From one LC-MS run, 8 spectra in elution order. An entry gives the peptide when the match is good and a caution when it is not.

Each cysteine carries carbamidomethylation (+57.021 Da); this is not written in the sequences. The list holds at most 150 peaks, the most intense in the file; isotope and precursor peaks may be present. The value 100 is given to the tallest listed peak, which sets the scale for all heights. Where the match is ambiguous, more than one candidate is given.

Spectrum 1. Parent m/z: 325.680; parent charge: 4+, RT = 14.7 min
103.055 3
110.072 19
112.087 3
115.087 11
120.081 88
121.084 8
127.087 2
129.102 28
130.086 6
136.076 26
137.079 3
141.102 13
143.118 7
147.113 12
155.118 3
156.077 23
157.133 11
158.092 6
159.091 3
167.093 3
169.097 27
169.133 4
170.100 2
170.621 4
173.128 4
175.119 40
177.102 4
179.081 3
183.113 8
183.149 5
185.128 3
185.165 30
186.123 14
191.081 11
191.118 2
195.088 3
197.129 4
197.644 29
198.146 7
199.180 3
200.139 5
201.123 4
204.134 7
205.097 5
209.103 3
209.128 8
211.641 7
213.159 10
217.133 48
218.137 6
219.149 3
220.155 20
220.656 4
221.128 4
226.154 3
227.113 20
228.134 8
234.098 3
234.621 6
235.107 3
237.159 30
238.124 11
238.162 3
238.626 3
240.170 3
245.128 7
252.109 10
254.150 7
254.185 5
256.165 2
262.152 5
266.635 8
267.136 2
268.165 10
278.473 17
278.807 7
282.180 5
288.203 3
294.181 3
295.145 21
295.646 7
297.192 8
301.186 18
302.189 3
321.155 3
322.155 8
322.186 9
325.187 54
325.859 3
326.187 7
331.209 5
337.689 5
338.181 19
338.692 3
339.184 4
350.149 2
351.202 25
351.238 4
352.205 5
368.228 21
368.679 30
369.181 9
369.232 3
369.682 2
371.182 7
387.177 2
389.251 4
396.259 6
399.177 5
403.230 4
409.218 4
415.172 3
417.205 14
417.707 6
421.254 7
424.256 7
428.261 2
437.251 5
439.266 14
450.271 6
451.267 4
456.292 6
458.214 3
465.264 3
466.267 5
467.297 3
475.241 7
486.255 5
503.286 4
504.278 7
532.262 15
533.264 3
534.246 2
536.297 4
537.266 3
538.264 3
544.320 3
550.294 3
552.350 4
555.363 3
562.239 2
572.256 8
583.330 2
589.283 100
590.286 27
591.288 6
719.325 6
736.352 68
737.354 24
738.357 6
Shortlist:
  AKPAVPFGGHYR, 0.98
Observed mass: 1298.691 Da
What each peak is:
| m/z | ion |
|---|---|
| 110.072 | imm(H) |
| 112.087 | imm(R-NH3) |
| 120.081 | imm(F) |
| 121.084 | imm(F) isotope |
| 136.076 | imm(Y) |
| 137.079 | imm(Y) isotope |
| 141.102 | int. PA-CO |
| 158.092 | y1-NH3 |
| 167.093 | int. GH-CO |
| 169.097 | int. PA |
| 169.133 | int. VP-CO |
| 170.100 | int. PA isotope |
| 175.119 | y1 |
| 177.102 | int. FG-CO |
| 183.113 | b2-NH3 |
| 195.088 | int. GH |
| 197.129 | int. VP |
| 200.139 | b2 |
| 205.097 | int. FG |
| 217.133 | int. PF-CO |
| 218.137 | int. PF-CO isotope |
| 226.154 | int. KP |
| 238.124 | y3++ |
| 238.626 | y3++ isotope |
| 245.128 | int. PF |
| 252.109 | int. GGH |
| 266.635 | y4++ |
| 267.136 | y4++ isotope |
| 268.165 | int. PAV |
| 278.473 | y7+++ |
| 278.807 | y7+++ isotope |
| 295.145 | y5++ |
| 295.646 | y5++ isotope |
| 297.192 | b3 |
| 321.155 | y2-NH3 |
| 338.181 | y2 |
| 339.184 | y2 isotope |
| 351.202 | b4-NH3 |
| 352.205 | b4-NH3 isotope |
| 368.228 | b4 |
| 368.679 | y6++ |
| 369.181 | y6++ isotope |
| 369.232 | b4 isotope |
| 369.682 | y6++ 2nd isotope |
| 396.259 | int. KPAV |
| 399.177 | int. FGGH |
| 415.172 | int. GGHY |
| 417.205 | y7++ |
| 417.707 | y7++ isotope |
| 450.271 | b5-NH3 |
| 458.214 | y3-NH3 |
| 467.297 | b5 |
| 475.241 | y3 |
| 532.262 | y4 |
| 533.264 | y4 isotope |
| 572.256 | y5-NH3 |
| 589.283 | y5 |
| 590.286 | y5 isotope |
| 591.288 | y5 2nd isotope |
| 719.325 | y6-NH3 |
| 736.352 | y6 |
| 737.354 | y6 isotope |
| 738.357 | y6 2nd isotope |

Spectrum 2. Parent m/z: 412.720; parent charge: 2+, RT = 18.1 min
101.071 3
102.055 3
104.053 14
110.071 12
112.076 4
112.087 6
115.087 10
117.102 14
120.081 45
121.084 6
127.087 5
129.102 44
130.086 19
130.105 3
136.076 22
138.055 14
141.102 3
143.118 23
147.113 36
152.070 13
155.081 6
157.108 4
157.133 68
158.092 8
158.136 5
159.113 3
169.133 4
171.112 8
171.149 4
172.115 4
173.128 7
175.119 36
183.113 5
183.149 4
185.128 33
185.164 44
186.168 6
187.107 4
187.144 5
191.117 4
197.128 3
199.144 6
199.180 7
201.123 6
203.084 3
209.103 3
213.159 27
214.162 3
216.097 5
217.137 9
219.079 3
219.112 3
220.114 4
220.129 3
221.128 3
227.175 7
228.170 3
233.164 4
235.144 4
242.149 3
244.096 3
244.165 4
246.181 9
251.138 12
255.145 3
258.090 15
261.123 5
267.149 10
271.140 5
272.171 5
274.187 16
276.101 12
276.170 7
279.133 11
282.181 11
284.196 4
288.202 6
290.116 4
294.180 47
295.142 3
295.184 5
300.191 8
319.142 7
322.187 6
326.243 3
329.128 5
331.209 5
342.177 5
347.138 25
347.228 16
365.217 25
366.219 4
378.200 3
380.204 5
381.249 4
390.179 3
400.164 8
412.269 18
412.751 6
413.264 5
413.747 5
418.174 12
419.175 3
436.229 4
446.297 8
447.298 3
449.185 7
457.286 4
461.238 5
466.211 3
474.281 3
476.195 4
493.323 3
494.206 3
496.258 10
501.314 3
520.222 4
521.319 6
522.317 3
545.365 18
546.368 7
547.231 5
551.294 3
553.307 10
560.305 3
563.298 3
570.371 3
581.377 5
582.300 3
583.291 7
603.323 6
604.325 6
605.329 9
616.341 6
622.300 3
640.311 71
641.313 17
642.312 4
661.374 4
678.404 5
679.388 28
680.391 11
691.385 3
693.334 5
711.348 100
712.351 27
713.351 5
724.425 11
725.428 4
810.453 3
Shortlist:
  IAGSMAFK, 0.99
Observed mass: 823.425 Da
What each peak is:
| m/z | ion |
|---|---|
| 104.053 | imm(M) |
| 120.081 | imm(F) |
| 121.084 | imm(F) isotope |
| 129.102 | y1-H2O |
| 130.086 | y1-NH3 |
| 130.105 | y1-H2O isotope |
| 147.113 | y1 |
| 157.133 | a2 |
| 158.136 | a2 isotope |
| 185.128 | b2 |
| 216.097 | int. AGS |
| 242.149 | b3 |
| 258.090 | int. GSM-H2O |
| 276.101 | int. GSM |
| 276.170 | y2-H2O |
| 290.116 | int. SMA |
| 294.180 | y2 |
| 295.184 | y2 isotope |
| 347.138 | int. AGSM |
| 365.217 | y3 |
| 366.219 | y3 isotope |
| 496.258 | y4 |
| 583.291 | y5 |
| 622.300 | y6-H2O |
| 640.311 | y6 |
| 641.313 | y6 isotope |
| 642.312 | y6 2nd isotope |
| 693.334 | y7-H2O |
| 711.348 | y7 |
| 712.351 | y7 isotope |
| 713.351 | y7 2nd isotope |

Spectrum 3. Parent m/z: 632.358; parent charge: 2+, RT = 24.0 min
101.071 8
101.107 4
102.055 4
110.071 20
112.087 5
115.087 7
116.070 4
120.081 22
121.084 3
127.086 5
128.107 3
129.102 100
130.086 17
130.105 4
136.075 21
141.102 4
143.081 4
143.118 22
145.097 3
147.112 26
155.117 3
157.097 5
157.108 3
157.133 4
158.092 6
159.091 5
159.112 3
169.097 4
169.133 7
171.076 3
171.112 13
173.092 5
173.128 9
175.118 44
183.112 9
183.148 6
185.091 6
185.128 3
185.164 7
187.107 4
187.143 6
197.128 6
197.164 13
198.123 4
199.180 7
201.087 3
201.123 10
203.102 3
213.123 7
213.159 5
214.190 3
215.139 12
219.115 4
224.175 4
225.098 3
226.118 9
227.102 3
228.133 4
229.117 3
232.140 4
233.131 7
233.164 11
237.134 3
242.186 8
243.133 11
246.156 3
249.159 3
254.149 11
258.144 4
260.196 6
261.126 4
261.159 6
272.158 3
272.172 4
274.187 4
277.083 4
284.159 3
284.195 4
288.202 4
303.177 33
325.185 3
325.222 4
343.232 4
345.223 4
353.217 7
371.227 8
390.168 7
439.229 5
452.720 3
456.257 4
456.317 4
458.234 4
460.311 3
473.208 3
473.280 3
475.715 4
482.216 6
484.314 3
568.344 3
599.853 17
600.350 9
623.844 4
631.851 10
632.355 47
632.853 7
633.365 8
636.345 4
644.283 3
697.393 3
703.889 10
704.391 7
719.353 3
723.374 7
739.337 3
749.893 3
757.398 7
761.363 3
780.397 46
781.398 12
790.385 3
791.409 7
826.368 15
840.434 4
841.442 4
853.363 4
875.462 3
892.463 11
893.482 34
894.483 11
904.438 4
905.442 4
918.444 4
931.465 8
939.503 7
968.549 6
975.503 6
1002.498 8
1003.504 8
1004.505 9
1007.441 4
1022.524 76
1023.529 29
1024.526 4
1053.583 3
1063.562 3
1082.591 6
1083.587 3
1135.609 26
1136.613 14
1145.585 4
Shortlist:
  KIEIGSYQGLR, 0.99
Observed mass: 1262.701 Da
What each peak is:
| m/z | ion |
|---|---|
| 101.071 | imm(Q) |
| 101.107 | a1 |
| 102.055 | imm(E) |
| 112.087 | imm(R-NH3) |
| 136.075 | imm(Y) |
| 157.108 | y1-H2O |
| 158.092 | y1-NH3 |
| 175.118 | y1 |
| 214.190 | a2 |
| 224.175 | b2-H2O |
| 242.186 | b2 |
| 258.144 | int. IGS |
| 288.202 | y2 |
| 343.232 | a3 |
| 345.223 | y3 |
| 353.217 | b3-H2O |
| 371.227 | b3 |
| 456.257 | y4-NH3 |
| 456.317 | a4 |
| 473.280 | y4 |
| 484.314 | b4 |
| 623.844 | parent-NH3++ |
| 632.355 | parent++ |
| 632.853 | parent++ isotope |
| 636.345 | y5 |
| 723.374 | y6 |
| 780.397 | y7 |
| 781.398 | y7 isotope |
| 893.482 | y8 |
| 894.483 | y8 isotope |
| 1004.505 | y9-H2O |
| 1022.524 | y9 |
| 1023.529 | y9 isotope |
| 1024.526 | y9 2nd isotope |
| 1135.609 | y10 |
| 1136.613 | y10 isotope |

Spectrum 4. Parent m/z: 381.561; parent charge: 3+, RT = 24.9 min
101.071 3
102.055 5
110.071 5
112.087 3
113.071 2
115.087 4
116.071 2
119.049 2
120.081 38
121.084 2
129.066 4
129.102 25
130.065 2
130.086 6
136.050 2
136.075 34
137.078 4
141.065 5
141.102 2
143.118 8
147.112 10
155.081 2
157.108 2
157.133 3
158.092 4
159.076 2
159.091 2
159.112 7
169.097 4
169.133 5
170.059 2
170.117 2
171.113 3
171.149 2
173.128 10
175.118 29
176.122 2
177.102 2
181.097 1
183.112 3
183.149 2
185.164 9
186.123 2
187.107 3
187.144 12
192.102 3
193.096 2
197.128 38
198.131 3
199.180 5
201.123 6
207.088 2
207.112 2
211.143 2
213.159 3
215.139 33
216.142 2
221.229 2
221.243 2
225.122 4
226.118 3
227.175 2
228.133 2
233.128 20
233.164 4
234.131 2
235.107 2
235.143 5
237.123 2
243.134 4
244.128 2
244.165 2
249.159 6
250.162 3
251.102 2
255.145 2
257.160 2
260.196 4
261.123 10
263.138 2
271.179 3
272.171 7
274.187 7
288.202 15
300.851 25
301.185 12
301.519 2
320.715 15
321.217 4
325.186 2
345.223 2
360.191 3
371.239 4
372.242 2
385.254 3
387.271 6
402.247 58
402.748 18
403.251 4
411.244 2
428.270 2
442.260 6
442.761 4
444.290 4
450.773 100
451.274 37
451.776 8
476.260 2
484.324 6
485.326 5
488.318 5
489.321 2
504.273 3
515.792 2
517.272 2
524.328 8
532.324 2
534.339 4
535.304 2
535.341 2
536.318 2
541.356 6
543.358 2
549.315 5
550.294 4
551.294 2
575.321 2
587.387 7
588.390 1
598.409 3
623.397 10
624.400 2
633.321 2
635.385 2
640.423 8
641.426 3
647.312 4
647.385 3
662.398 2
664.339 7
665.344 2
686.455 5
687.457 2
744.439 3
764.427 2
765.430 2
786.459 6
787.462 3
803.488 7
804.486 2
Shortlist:
  ELPYVIRPR, 0.99
Observed mass: 1141.661 Da
What each peak is:
| m/z | ion |
|---|---|
| 102.055 | a1 |
| 112.087 | imm(R-NH3) |
| 136.075 | imm(Y) |
| 137.078 | imm(Y) isotope |
| 157.108 | y1-H2O |
| 158.092 | y1-NH3 |
| 175.118 | y1 |
| 176.122 | y1 isotope |
| 183.149 | int. LP-CO |
| 185.164 | int. VI-CO |
| 211.143 | int. LP |
| 213.159 | int. VI |
| 215.139 | a2 |
| 216.142 | a2 isotope |
| 225.122 | b2-H2O |
| 233.128 | int. PY-CO |
| 234.131 | int. PY-CO isotope |
| 235.143 | int. YV-CO |
| 243.134 | b2 |
| 255.145 | y2-NH3 |
| 261.123 | int. PY |
| 263.138 | int. YV |
| 271.179 | y4++ |
| 272.171 | y2 |
| 300.851 | y7+++ |
| 301.185 | y7+++ isotope |
| 301.519 | y7+++ 2nd isotope |
| 320.715 | y5++ |
| 321.217 | y5++ isotope |
| 360.191 | int. PYV |
| 402.247 | y6++ |
| 402.748 | y6++ isotope |
| 403.251 | y6++ 2nd isotope |
| 411.244 | y3-NH3 |
| 428.270 | y3 |
| 442.260 | y7-NH3++ |
| 442.761 | y7-NH3++ isotope |
| 450.773 | y7++ |
| 451.274 | y7++ isotope |
| 451.776 | y7++ 2nd isotope |
| 524.328 | y4-NH3 |
| 532.324 | int. YVIR |
| 541.356 | y4 |
| 623.397 | y5-NH3 |
| 624.400 | y5-NH3 isotope |
| 640.423 | y5 |
| 641.426 | y5 isotope |
| 786.459 | y6-NH3 |
| 787.462 | y6-NH3 isotope |
| 803.488 | y6 |
| 804.486 | y6 isotope |

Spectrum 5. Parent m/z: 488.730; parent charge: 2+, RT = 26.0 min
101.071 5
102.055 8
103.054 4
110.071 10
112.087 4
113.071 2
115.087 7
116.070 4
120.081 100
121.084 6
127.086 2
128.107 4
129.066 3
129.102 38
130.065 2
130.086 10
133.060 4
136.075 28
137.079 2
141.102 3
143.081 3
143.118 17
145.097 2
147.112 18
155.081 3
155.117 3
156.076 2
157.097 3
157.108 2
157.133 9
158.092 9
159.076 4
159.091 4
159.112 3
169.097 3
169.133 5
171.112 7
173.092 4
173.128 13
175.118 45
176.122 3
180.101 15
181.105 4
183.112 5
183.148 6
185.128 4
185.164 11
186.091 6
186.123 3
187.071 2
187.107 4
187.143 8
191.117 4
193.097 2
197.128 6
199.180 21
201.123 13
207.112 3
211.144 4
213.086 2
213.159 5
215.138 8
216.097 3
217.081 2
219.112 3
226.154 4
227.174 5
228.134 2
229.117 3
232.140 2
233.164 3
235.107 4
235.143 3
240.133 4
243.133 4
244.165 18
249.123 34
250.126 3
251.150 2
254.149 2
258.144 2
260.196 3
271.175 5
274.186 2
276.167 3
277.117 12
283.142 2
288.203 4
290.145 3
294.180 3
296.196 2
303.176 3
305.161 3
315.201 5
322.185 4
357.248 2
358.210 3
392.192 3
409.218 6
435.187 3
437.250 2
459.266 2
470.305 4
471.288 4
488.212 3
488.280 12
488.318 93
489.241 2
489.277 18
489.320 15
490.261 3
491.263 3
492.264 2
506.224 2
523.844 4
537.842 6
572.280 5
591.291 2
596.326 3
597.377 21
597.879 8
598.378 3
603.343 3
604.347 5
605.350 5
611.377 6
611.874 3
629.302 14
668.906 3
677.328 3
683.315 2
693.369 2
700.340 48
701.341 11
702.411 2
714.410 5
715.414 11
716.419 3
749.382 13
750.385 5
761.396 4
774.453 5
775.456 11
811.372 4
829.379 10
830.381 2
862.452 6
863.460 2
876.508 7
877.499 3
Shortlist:
  FEAGYSFR, 0.98
Observed mass: 975.445 Da
What each peak is:
| m/z | ion |
|---|---|
| 102.055 | imm(E) |
| 112.087 | imm(R-NH3) |
| 120.081 | imm(F) |
| 121.084 | imm(F) isotope |
| 136.075 | imm(Y) |
| 137.079 | imm(Y) isotope |
| 157.108 | y1-H2O |
| 158.092 | y1-NH3 |
| 175.118 | y1 |
| 176.122 | y1 isotope |
| 249.123 | a2 |
| 250.126 | a2 isotope |
| 277.117 | b2 |
| 305.161 | y2-NH3 |
| 322.185 | y2 |
| 392.192 | y3-NH3 |
| 409.218 | y3 |
| 572.280 | y4 |
| 629.302 | y5 |
| 683.315 | y6-NH3 |
| 700.340 | y6 |
| 701.341 | y6 isotope |
| 811.372 | y7-H2O |
| 829.379 | y7 |
| 830.381 | y7 isotope |

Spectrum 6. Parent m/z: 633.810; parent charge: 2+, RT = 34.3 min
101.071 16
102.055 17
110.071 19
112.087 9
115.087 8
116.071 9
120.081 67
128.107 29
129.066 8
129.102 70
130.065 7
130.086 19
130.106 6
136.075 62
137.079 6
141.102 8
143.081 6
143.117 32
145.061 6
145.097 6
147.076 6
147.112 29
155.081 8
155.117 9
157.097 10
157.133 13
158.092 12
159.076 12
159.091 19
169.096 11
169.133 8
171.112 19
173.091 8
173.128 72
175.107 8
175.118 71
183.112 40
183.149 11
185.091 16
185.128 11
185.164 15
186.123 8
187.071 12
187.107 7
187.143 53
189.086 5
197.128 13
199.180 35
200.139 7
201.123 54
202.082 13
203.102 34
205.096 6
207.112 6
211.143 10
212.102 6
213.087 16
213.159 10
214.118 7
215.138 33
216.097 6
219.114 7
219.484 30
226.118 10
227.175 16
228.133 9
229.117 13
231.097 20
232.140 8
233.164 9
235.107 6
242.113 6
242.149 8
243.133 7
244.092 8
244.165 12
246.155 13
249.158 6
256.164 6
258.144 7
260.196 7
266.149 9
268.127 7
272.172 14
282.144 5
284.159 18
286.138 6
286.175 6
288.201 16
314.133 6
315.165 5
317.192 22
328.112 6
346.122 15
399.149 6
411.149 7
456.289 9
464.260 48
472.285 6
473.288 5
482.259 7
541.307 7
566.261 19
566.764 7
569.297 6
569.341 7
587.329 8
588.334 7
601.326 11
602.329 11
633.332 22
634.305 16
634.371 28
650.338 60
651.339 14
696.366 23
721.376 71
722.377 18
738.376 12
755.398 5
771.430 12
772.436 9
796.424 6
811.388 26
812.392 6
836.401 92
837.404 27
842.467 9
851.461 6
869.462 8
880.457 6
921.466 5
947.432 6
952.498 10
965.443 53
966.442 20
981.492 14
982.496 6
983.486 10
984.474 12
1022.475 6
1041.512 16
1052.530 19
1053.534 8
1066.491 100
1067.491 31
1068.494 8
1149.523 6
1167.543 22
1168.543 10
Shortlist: no peptide assigned
Observed mass: 1265.605 Da

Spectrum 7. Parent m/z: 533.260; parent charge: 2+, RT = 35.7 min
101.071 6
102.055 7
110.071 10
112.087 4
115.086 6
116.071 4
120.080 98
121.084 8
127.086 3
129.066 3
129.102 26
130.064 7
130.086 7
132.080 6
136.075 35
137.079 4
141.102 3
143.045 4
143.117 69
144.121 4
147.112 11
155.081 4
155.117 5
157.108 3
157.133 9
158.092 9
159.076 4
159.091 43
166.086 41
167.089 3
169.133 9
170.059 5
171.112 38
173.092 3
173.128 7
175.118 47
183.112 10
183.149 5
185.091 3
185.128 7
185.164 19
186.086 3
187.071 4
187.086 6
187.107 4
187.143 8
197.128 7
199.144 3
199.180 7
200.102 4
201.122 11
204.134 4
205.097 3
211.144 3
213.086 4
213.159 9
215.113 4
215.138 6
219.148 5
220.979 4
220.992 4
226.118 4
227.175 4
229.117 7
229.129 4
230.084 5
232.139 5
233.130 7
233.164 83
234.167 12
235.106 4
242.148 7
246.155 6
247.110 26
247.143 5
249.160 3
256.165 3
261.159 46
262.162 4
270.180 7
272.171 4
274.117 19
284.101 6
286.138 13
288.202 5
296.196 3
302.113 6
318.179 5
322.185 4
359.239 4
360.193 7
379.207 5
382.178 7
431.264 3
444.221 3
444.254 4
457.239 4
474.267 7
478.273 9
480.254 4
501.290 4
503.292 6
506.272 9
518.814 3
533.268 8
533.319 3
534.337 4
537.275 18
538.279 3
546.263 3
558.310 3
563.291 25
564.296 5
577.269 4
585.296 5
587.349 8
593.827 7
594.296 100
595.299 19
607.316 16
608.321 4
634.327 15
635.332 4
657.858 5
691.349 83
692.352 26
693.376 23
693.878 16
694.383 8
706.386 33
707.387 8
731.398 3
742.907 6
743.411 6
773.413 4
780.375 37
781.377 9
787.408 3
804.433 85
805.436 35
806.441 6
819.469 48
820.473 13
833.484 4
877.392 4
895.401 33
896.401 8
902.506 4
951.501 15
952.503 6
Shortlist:
  GLDWGGSFAR, 0.98
Observed mass: 1064.505 Da
What each peak is:
| m/z | ion |
|---|---|
| 112.087 | imm(R-NH3) |
| 120.080 | imm(F) |
| 121.084 | imm(F) isotope |
| 143.117 | a2 |
| 144.121 | a2 isotope |
| 157.108 | y1-H2O |
| 158.092 | y1-NH3 |
| 159.091 | imm(W) |
| 171.112 | b2 |
| 175.118 | y1 |
| 229.129 | y2-NH3 |
| 246.155 | y2 |
| 286.138 | b3 |
| 382.178 | y7-NH3++ |
| 480.254 | y4 |
| 537.275 | y5 |
| 538.279 | y5 isotope |
| 577.269 | y6-NH3 |
| 594.296 | y6 |
| 595.299 | y6 isotope |
| 780.375 | y7 |
| 781.377 | y7 isotope |
| 877.392 | y8-H2O |
| 895.401 | y8 |
| 896.401 | y8 isotope |

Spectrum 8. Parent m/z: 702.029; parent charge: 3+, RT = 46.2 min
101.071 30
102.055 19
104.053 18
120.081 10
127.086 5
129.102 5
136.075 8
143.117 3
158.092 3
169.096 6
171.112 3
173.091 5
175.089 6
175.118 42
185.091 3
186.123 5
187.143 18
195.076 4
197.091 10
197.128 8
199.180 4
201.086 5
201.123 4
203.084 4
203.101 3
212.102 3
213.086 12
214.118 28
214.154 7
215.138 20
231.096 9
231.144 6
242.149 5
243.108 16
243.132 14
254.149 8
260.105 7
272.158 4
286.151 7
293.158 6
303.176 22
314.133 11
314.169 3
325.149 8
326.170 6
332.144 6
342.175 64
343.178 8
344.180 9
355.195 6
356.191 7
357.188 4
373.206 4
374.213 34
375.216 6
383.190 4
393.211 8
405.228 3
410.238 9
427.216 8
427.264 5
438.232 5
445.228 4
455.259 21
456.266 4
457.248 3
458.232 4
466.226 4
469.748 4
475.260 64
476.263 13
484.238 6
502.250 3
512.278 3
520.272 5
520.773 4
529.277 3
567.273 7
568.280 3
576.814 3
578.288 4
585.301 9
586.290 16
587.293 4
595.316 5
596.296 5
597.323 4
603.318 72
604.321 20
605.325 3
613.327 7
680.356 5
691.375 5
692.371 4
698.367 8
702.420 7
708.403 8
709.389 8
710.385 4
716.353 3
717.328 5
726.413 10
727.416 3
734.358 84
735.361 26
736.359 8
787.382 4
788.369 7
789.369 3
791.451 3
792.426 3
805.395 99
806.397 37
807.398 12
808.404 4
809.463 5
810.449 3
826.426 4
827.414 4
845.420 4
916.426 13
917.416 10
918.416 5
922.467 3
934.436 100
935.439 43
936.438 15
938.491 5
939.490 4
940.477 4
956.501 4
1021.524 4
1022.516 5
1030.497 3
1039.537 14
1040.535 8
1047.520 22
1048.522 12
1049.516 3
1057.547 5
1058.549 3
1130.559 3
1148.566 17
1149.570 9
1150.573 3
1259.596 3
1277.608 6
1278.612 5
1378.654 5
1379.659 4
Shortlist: no peptide assigned
Observed mass: 2103.065 Da

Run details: Ancient human dental calculus specimens were analysed to compare how the demineralisation acid (EDTA or HCl) and the protein extraction method (ultrafiltration, acetone precipitation or SP3 magnetic beads) affect recovered proteome complexity and sequence coverage. Soluble and insoluble (GuHCl) protein fractions were processed separately or pooled, with extraction blanks run alongside. Experimental condition: organism: Homo sapiens; material: ancient dental calculus; protein fraction: insoluble (GuHCl). Cleavage enzyme: trypsin.